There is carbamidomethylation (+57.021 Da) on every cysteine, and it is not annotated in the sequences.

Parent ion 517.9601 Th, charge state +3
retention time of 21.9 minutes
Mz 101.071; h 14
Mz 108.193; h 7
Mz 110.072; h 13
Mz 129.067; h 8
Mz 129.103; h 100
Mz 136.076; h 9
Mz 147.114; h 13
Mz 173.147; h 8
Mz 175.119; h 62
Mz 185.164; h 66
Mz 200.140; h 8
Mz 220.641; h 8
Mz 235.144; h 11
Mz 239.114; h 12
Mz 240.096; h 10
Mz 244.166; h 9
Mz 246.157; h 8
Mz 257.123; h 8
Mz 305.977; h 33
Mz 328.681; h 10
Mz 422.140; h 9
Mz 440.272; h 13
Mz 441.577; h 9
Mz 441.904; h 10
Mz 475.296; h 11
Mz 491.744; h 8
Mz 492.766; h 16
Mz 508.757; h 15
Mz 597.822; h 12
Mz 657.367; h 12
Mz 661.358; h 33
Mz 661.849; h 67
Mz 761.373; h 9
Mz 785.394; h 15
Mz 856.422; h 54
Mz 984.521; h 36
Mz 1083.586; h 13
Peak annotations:
175.119: y1+ +R
440.272: y3+ +HK
220.641: y3++
328.681: y5++ +SE
785.394: y6+ +E
856.422: y7+ +A
984.521: y8+ +K
492.766: y8++
1083.586: y9+ +V
597.822: y10-NH3++
661.358: y11-H2O++
661.849: y11-NH3++
185.164: a2+
200.140: int(KA)
257.123: int(QQ)
101.071: Imm-Q
110.072: Imm-H
Likeliest peptide: VLQQVKAESEHKR
Match confidence: 0.99
PTMs: none; Chemical formula: C66H114N22O21; Share of listed intensity explained: 59%; Bond coverage: 7 of 12; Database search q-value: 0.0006; From protein: Myosin-10 (MYH10, P35580); Protein's organism: Homo sapiens; Observed mass: 1550.858 Da

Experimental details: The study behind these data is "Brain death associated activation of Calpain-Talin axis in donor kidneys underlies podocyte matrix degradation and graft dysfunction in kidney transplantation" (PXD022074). Material from Homo sapiens was analysed. The sample: run type: fraction series; material: kidney cortex biopsy, pooled; fraction: gel slice 04. The proteins were cleaved with trypsin. Measurements were performed with Q Exactive HF as the instrument.